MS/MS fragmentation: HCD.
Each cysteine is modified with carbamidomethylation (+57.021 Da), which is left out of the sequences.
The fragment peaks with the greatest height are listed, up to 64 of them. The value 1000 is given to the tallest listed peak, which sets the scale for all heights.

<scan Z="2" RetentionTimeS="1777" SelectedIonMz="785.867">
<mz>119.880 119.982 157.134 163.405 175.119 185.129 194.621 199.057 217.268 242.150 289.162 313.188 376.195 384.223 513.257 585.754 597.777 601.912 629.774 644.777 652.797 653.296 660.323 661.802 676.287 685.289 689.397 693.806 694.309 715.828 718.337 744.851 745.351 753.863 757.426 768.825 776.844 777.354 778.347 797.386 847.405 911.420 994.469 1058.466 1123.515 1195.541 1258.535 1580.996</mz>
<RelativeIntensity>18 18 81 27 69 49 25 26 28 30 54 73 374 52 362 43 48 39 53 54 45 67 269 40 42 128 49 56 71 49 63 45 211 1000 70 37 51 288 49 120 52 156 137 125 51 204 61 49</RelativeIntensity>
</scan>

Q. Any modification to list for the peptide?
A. Yep: oxidation on M6.

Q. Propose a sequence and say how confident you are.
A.
#1 ALQAEM(+15.99)NHFHSNR (99%)

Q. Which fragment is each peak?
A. 157.134 is a2+; 175.119 is y1+; 185.129 is b2+; 242.150 is internal LQ; 289.162 is y2+; 313.188 is b3+; 376.195 is y3+; 384.223 is b4+; 513.257 is b5+; 597.777 is y10-CH4SO++; 629.774 is y10++; 660.323 is y5+; 661.802 is y11-CH4SO++; 685.289 is y11-NH3++; 693.806 is y11++; 694.309 is y11++ isotope; 753.863 is precursor-CH4SO++; 776.844 is precursor-H2O++; 777.354 is precursor-NH3++; 797.386 is y6+; 847.405 is b8-CH4SO+; 911.420 is b8+; 994.469 is y8-CH4SO+; 1058.466 is b9+; 1195.541 is b10+; 1258.535 is y10+

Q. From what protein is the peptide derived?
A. Sorting nexin-9 (SNX9, Q9Y5X1), residues 547 to 559.

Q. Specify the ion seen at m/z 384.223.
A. m/z 384.223 is b4+: the first 4 residues (ALQA), charge 1+.

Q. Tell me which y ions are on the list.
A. y1, y2, y3, y5, y6, y10 and y11.